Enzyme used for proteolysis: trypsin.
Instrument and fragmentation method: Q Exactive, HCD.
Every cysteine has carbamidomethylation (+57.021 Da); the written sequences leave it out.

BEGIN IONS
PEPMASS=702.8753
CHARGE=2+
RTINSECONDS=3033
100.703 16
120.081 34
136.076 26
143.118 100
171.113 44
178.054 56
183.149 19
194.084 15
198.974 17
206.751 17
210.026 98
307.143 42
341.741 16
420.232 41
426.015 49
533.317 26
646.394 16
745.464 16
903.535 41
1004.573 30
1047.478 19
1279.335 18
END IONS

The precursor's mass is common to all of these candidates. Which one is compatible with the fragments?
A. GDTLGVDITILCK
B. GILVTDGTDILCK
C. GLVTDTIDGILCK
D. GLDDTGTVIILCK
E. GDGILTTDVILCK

D, i.e. GLDDTGTVIILCK.

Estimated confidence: high
Identified fragments: a2 143.12; b2 171.11; y2 307.14; y3 420.23; y4 533.32; y5 646.39; y6 745.46; y8 903.54; y9 1004.57